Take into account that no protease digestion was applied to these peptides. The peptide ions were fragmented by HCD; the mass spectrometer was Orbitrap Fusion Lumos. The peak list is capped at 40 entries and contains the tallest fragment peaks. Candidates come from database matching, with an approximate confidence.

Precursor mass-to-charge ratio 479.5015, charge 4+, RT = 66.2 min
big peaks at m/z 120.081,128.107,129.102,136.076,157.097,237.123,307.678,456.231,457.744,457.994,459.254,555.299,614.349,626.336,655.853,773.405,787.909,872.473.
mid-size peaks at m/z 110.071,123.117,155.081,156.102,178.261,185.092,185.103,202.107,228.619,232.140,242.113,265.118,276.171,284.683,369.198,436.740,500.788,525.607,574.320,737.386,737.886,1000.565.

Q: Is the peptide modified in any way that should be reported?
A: No modifications to list.

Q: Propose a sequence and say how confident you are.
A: SPGVTYYFKVFAVSHGR, 0.99

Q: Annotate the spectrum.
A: 110.071 -> H immonium | 120.081 -> F immonium | 136.076 -> Y immonium | 155.081 -> int PG | 157.097 -> a2 | 185.092 -> b2 | 185.103 -> y3²⁺ | 228.619 -> y4²⁺ | 232.140 -> y2 | 237.123 -> int TY-CO | 242.113 -> b3 | 265.118 -> int TY | 276.171 -> int FK | 369.198 -> y3 | 436.740 -> y8²⁺ | 456.231 -> y4 | 457.744 -> y16⁴⁺ | 457.994 -> y16⁴⁺ M+1 | 500.788 -> y9²⁺ | 525.607 -> y13³⁺ | 555.299 -> y5 | 574.320 -> y10²⁺ | 626.336 -> y6 | 655.853 -> y11²⁺ | 737.386 -> y12²⁺ | 737.886 -> y12²⁺ M+1 | 773.405 -> y7 | 787.909 -> y13²⁺ | 872.473 -> y8 | 1000.565 -> y9